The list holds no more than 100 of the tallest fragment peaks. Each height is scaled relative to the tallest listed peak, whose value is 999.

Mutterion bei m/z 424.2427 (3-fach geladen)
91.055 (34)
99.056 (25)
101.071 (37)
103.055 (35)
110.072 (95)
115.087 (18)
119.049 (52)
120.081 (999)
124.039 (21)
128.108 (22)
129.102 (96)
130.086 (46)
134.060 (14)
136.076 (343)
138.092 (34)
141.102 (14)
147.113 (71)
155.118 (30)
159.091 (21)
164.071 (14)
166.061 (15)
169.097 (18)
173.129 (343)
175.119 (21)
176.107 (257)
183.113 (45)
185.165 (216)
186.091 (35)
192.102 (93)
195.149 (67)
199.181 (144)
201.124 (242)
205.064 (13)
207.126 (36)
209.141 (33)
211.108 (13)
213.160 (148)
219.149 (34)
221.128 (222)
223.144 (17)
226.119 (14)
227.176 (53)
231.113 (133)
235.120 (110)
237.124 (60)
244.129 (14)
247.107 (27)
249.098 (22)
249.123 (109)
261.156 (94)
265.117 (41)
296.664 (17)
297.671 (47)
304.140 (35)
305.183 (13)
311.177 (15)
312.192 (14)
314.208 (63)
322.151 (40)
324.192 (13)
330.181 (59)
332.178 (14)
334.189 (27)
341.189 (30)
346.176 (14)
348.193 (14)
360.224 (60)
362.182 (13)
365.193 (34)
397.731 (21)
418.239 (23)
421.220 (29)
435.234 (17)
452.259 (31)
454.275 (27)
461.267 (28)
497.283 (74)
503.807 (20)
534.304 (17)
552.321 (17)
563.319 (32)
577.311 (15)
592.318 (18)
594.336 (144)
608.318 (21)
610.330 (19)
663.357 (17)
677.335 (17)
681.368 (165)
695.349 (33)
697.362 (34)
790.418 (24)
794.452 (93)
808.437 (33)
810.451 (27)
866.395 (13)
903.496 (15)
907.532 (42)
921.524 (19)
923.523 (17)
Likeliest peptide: unknown
Observed mass: 1269.706 Da

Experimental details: Experimental condition: method: data-dependent acquisition. The proteins had been digested by trypsin. Fragmentation = HCD.